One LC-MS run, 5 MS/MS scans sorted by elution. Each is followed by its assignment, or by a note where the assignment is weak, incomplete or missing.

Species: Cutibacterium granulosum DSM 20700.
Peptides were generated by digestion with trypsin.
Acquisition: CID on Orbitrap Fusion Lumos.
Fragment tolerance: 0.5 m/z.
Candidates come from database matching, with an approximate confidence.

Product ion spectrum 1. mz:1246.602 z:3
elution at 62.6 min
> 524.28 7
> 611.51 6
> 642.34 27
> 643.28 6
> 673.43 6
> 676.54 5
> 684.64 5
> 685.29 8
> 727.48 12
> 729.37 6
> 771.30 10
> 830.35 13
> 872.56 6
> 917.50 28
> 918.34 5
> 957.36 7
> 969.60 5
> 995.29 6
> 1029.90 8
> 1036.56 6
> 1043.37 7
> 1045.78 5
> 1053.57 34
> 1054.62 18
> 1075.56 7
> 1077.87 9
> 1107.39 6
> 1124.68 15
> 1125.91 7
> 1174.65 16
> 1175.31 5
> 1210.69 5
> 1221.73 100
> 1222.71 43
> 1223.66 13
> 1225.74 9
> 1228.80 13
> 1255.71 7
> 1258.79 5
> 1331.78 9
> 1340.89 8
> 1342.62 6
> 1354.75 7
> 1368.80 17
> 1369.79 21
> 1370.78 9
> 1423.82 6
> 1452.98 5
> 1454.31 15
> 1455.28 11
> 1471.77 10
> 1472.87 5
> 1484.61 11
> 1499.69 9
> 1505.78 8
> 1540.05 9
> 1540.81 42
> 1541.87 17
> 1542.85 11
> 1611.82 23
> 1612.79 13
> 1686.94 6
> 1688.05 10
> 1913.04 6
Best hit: TDPDNVSTPAKVDMPETLTLAGDFPAPTQEQWHK with an M+1 precursor
How sure: 0.85
Runners-up: something else (0.15)
Fragment assignments:
> 524.28 7 = ?
> 611.51 6 = y10++
> 642.34 27 = b6
> 643.28 6 = b6 isotope
> 673.43 6 = ?
> 676.54 5 = ?
> 684.64 5 = ?
> 685.29 8 = ?
> 727.48 12 = y5
> 729.37 6 = b7
> 771.30 10 = y13++
> 830.35 13 = b8
> 872.56 6 = ?
> 917.50 28 = ?
> 918.34 5 = ?
> 957.36 7 = ?
> 969.60 5 = ?
> 995.29 6 = ?
> 1029.90 8 = ?
> 1036.56 6 = y8-NH3
> 1043.37 7 = ?
> 1045.78 5 = ?
> 1053.57 34 = y8
> 1054.62 18 = y8 isotope
> 1075.56 7 = ?
> 1077.87 9 = ?
> 1107.39 6 = ?
> 1124.68 15 = y9
> 1125.91 7 = ?
> 1174.65 16 = y32+++
> 1175.31 5 = ?
> 1210.69 5 = ?
> 1221.73 100 = y10
> 1222.71 43 = y10 isotope
> 1223.66 13 = ?
> 1225.74 9 = b12
> 1228.80 13 = ?
> 1255.71 7 = ?
> 1258.79 5 = b24++
> 1331.78 9 = ?
> 1340.89 8 = ?
> 1342.62 6 = b26++
> 1354.75 7 = ?
> 1368.80 17 = y11
> 1369.79 21 = ?
> 1370.78 9 = ?
> 1423.82 6 = ?
> 1452.98 5 = ?
> 1454.31 15 = y26++
> 1455.28 11 = ?
> 1471.77 10 = b14
> 1472.87 5 = b14 isotope
> 1484.61 11 = ?
> 1499.69 9 = ?
> 1505.78 8 = b29++
> 1540.05 9 = ?
> 1540.81 42 = y13
> 1541.87 17 = y13 isotope
> 1542.85 11 = ?
> 1611.82 23 = y14
> 1612.79 13 = y14 isotope
> 1686.94 6 = ?
> 1688.05 10 = ?
> 1913.04 6 = ?

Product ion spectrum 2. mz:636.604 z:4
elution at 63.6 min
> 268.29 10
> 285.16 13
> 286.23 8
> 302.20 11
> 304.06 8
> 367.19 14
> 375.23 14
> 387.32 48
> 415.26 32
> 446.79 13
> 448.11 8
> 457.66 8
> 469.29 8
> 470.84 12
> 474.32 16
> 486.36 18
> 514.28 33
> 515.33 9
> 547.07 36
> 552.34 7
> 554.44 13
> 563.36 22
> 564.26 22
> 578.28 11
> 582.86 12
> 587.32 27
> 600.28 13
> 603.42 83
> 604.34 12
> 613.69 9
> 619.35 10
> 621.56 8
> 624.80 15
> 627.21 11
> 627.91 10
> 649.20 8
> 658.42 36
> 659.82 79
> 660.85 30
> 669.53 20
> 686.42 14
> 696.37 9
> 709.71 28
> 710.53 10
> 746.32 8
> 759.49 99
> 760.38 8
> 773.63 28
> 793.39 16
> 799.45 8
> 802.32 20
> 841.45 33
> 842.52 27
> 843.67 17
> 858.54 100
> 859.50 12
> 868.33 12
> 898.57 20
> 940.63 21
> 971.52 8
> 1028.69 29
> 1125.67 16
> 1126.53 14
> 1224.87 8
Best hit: FAEHDLQVGQVLLTVHDLVRPR with an M+1 precursor
How sure: 0.98
Fragment assignments:
> 268.29 10 = ?
> 285.16 13 = ?
> 286.23 8 = ?
> 302.20 11 = ?
> 304.06 8 = ?
> 367.19 14 = ?
> 375.23 14 = ?
> 387.32 48 = ?
> 415.26 32 = ?
> 446.79 13 = y7++
> 448.11 8 = ?
> 457.66 8 = ?
> 469.29 8 = ?
> 470.84 12 = b8++
> 474.32 16 = ?
> 486.36 18 = ?
> 514.28 33 = ?
> 515.33 9 = ?
> 547.07 36 = y9++
> 552.34 7 = ?
> 554.44 13 = ?
> 563.36 22 = b10++
> 564.26 22 = ?
> 578.28 11 = ?
> 582.86 12 = ?
> 587.32 27 = ?
> 600.28 13 = b5
> 603.42 83 = y10++
> 604.34 12 = ?
> 613.69 9 = ?
> 619.35 10 = ?
> 621.56 8 = ?
> 624.80 15 = ?
> 627.21 11 = ?
> 627.91 10 = ?
> 649.20 8 = ?
> 658.42 36 = ?
> 659.82 79 = y11++
> 660.85 30 = ?
> 669.53 20 = b12++
> 686.42 14 = ?
> 696.37 9 = ?
> 709.71 28 = y12++
> 710.53 10 = ?
> 746.32 8 = ?
> 759.49 99 = ?
> 760.38 8 = ?
> 773.63 28 = y13++
> 793.39 16 = ?
> 799.45 8 = y21+++
> 802.32 20 = y14++
> 841.45 33 = b7
> 842.52 27 = ?
> 843.67 17 = ?
> 858.54 100 = ?
> 859.50 12 = ?
> 868.33 12 = ?
> 898.57 20 = ?
> 940.63 21 = b8
> 971.52 8 = ?
> 1028.69 29 = ?
> 1125.67 16 = b10
> 1126.53 14 = b10 isotope
> 1224.87 8 = ?

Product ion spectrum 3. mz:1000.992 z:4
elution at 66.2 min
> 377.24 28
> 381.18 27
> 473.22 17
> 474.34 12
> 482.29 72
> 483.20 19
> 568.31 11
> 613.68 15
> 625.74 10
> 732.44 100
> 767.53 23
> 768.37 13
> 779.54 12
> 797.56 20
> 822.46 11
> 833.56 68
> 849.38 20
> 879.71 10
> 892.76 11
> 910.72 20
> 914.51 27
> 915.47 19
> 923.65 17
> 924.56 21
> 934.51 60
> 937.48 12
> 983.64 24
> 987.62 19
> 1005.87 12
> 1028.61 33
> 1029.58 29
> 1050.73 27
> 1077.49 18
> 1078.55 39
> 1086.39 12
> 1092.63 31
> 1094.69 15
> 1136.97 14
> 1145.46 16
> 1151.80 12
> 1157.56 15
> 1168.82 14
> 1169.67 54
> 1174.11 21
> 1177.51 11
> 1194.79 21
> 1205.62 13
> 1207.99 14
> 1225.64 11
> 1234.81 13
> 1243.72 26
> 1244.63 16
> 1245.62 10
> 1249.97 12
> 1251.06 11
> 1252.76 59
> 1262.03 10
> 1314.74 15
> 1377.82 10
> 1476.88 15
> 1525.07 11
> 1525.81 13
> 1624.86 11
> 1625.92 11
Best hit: KAWAYTADQLSTTHPISADITDLDAASQNFDGITYAK with an M+1 precursor
How sure: 0.85
Runners-up: something else (0.15)
Fragment assignments:
> 377.24 28 = ?
> 381.18 27 = y3
> 473.22 17 = ?
> 474.34 12 = ?
> 482.29 72 = y4
> 483.20 19 = y4 isotope
> 568.31 11 = ?
> 613.68 15 = ?
> 625.74 10 = ?
> 732.44 100 = ?
> 767.53 23 = y7
> 768.37 13 = y7 isotope
> 779.54 12 = ?
> 797.56 20 = ?
> 822.46 11 = ?
> 833.56 68 = ?
> 849.38 20 = ?
> 879.71 10 = ?
> 892.76 11 = ?
> 910.72 20 = ?
> 914.51 27 = y8
> 915.47 19 = y8 isotope
> 923.65 17 = ?
> 924.56 21 = ?
> 934.51 60 = ?
> 937.48 12 = ?
> 983.64 24 = ?
> 987.62 19 = ?
> 1005.87 12 = ?
> 1028.61 33 = y9
> 1029.58 29 = ?
> 1050.73 27 = ?
> 1077.49 18 = ?
> 1078.55 39 = b30+++
> 1086.39 12 = b20++
> 1092.63 31 = ?
> 1094.69 15 = ?
> 1136.97 14 = b21++
> 1145.46 16 = ?
> 1151.80 12 = ?
> 1157.56 15 = ?
> 1168.82 14 = ?
> 1169.67 54 = ?
> 1174.11 21 = ?
> 1177.51 11 = ?
> 1194.79 21 = ?
> 1205.62 13 = ?
> 1207.99 14 = ?
> 1225.64 11 = y11-H2O
> 1234.81 13 = ?
> 1243.72 26 = y11
> 1244.63 16 = y11 isotope
> 1245.62 10 = ?
> 1249.97 12 = ?
> 1251.06 11 = ?
> 1252.76 59 = ?
> 1262.03 10 = ?
> 1314.74 15 = y12
> 1377.82 10 = ?
> 1476.88 15 = ?
> 1525.07 11 = ?
> 1525.81 13 = ?
> 1624.86 11 = ?
> 1625.92 11 = ?

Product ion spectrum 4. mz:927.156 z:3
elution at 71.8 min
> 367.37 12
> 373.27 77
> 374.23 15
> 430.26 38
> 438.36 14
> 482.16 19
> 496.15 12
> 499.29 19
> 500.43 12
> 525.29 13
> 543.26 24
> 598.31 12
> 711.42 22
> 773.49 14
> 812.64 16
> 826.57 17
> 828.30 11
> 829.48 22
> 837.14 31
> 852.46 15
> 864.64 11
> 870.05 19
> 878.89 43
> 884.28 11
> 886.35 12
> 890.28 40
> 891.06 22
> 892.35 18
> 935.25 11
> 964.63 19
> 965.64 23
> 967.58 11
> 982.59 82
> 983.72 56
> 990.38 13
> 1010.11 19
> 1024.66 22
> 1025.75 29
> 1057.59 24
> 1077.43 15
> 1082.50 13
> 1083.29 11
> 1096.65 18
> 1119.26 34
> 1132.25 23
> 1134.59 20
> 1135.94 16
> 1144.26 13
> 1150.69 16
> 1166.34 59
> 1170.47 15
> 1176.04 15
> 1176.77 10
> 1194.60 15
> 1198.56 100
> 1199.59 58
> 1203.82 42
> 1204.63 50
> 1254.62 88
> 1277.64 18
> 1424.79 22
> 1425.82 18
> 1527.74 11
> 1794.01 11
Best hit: TLGNIVIDGVPAGGEDEGVVIETIGTPR with an M+1 precursor
How sure: 0.90
Fragment assignments:
> 367.37 12 = ?
> 373.27 77 = y3
> 374.23 15 = y3 isotope
> 430.26 38 = y4
> 438.36 14 = ?
> 482.16 19 = ?
> 496.15 12 = ?
> 499.29 19 = b5
> 500.43 12 = ?
> 525.29 13 = y5-H2O
> 543.26 24 = y5
> 598.31 12 = b6
> 711.42 22 = b7
> 773.49 14 = y7
> 812.64 16 = ?
> 826.57 17 = b8
> 828.30 11 = ?
> 829.48 22 = ?
> 837.14 31 = ?
> 852.46 15 = ?
> 864.64 11 = ?
> 870.05 19 = ?
> 878.89 43 = ?
> 884.28 11 = ?
> 886.35 12 = ?
> 890.28 40 = ?
> 891.06 22 = ?
> 892.35 18 = ?
> 935.25 11 = ?
> 964.63 19 = b10-H2O
> 965.64 23 = b10-NH3
> 967.58 11 = y9-H2O
> 982.59 82 = b10
> 983.72 56 = b10 isotope
> 990.38 13 = ?
> 1010.11 19 = ?
> 1024.66 22 = ?
> 1025.75 29 = y21-H2O++
> 1057.59 24 = ?
> 1077.43 15 = ?
> 1082.50 13 = ?
> 1083.29 11 = ?
> 1096.65 18 = ?
> 1119.26 34 = ?
> 1132.25 23 = ?
> 1134.59 20 = ?
> 1135.94 16 = ?
> 1144.26 13 = ?
> 1150.69 16 = b12
> 1166.34 59 = b24-H2O++
> 1170.47 15 = ?
> 1176.04 15 = ?
> 1176.77 10 = ?
> 1194.60 15 = b25-H2O++
> 1198.56 100 = ?
> 1199.59 58 = ?
> 1203.82 42 = b25++
> 1204.63 50 = ?
> 1254.62 88 = b26++ or y25++
> 1277.64 18 = ?
> 1424.79 22 = ?
> 1425.82 18 = ?
> 1527.74 11 = ?
> 1794.01 11 = b19

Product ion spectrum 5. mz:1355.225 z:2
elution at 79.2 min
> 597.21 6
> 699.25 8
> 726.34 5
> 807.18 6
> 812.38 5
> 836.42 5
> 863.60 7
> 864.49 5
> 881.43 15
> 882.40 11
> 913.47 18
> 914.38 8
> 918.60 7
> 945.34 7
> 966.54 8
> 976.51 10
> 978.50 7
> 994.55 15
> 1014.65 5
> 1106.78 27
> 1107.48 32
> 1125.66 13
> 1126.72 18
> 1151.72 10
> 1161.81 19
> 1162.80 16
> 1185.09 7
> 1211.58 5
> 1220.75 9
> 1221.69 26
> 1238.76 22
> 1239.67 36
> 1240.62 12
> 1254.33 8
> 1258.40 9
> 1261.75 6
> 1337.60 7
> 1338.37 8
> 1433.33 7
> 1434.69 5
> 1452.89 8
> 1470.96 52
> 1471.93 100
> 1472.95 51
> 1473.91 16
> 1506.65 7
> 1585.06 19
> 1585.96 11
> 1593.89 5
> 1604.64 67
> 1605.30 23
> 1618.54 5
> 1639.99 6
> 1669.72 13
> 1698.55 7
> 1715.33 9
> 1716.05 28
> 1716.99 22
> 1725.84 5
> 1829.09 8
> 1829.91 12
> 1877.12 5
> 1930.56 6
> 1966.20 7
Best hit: EGETVDLHIMIPLVFTPVELATQR with an M+1 precursor
How sure: 0.80
Runners-up: EGETVDLHIMIPLVFTPVELATQ(deam)R (0.10)
Fragment assignments (first sequence):
> 597.21 6 = ?
> 699.25 8 = ?
> 726.34 5 = b7-H2O
> 807.18 6 = ?
> 812.38 5 = ?
> 836.42 5 = ?
> 863.60 7 = b8-H2O
> 864.49 5 = ?
> 881.43 15 = b8
> 882.40 11 = ?
> 913.47 18 = y8
> 914.38 8 = y8 isotope
> 918.60 7 = ?
> 945.34 7 = ?
> 966.54 8 = a9
> 976.51 10 = b9-H2O
> 978.50 7 = ?
> 994.55 15 = b9
> 1014.65 5 = y9
> 1106.78 27 = ?
> 1107.48 32 = b10-H2O
> 1125.66 13 = b10
> 1126.72 18 = ?
> 1151.72 10 = ?
> 1161.81 19 = y10
> 1162.80 16 = y10 isotope
> 1185.09 7 = ?
> 1211.58 5 = ?
> 1220.75 9 = b11-H2O
> 1221.69 26 = b11-NH3
> 1238.76 22 = b11
> 1239.67 36 = ?
> 1240.62 12 = ?
> 1254.33 8 = ?
> 1258.40 9 = ?
> 1261.75 6 = y22++
> 1337.60 7 = ?
> 1338.37 8 = ?
> 1433.33 7 = ?
> 1434.69 5 = ?
> 1452.89 8 = y13-H2O
> 1470.96 52 = y13
> 1471.93 100 = ?
> 1472.95 51 = ?
> 1473.91 16 = ?
> 1506.65 7 = ?
> 1585.06 19 = ?
> 1585.96 11 = ?
> 1593.89 5 = ?
> 1604.64 67 = ?
> 1605.30 23 = ?
> 1618.54 5 = ?
> 1639.99 6 = ?
> 1669.72 13 = ?
> 1698.55 7 = ?
> 1715.33 9 = ?
> 1716.05 28 = ?
> 1716.99 22 = ?
> 1725.84 5 = ?
> 1829.09 8 = ?
> 1829.91 12 = ?
> 1877.12 5 = ?
> 1930.56 6 = ?
> 1966.20 7 = ?